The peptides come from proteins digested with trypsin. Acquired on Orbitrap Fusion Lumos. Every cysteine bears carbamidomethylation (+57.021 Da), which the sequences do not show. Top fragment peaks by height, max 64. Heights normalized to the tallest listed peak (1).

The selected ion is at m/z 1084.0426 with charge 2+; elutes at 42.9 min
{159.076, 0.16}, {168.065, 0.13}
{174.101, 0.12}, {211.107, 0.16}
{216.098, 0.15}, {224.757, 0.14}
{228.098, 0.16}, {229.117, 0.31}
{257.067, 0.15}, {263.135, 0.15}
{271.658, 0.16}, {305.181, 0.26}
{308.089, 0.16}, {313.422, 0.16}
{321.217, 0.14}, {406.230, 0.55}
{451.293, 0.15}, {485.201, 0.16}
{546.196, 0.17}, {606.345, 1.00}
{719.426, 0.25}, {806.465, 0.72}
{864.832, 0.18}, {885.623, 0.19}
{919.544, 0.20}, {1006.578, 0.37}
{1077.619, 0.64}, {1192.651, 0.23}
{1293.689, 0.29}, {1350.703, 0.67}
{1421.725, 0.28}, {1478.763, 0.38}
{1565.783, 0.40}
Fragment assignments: 305.181 [y3+ +GTK], 406.230 [y4+ +T], 606.345 [y6+ +SL], 719.426 [y7+ +I], 806.465 [y8+ +S], 919.544 [y9+ +I], 1006.578 [y10+ +S], 1077.619 [y11+ +A], 1192.651 [y12+ +D], 1293.689 [y13+ +T], 1350.703 [y14+ +G], 1421.725 [y15+ +A], 1478.763 [y16+ +G], 1565.783 [y17+ +S], 229.117 [b2+ +VE], 211.107 [b2-H2O+], 159.076 [internal TG], 216.098 [internal SQ]
Possible identities:
* VETGSQSGAGTDASISISLTGTK, 99%
Explained intensity: 75%; Cleavages seen: 15 of 22; Order not fixed by the main ion series: V1-E2, T3-Q6, S18-L19, G21-K23